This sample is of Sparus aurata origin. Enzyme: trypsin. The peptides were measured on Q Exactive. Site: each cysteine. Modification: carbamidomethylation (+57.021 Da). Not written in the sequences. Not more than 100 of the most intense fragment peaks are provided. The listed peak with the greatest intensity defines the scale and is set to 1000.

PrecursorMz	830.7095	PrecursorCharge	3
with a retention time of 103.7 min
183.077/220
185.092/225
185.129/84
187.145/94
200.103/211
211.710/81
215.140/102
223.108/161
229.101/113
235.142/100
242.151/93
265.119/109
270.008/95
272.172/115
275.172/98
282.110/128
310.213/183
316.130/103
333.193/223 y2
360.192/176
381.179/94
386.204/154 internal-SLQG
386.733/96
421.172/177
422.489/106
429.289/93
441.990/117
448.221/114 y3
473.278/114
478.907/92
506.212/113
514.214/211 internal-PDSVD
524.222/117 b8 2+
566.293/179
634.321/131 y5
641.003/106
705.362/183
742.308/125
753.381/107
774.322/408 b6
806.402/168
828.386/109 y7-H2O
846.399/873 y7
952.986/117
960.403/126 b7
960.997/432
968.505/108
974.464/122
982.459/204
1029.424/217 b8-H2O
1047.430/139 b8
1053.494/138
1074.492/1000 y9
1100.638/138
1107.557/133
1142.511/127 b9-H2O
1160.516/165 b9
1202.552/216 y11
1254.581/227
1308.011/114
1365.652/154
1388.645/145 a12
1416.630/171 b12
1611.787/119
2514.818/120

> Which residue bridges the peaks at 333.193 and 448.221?
The match is aspartate (D): gap 115.028, residue mass 115.027.

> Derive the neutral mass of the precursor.
First m/z − 1.00728, then × 3: 2489.107 Da.

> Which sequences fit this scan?
QRCEAEWSLQGAPMPDSVDWK (prob. 99%)

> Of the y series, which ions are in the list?
y2, y3, y5, y7, y9 and y11.

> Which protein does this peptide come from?
P1, F-box associated domain containing (nccrp1, A0A671WR23), residues 8 to 28 (not unique: other genes encoding it, 1).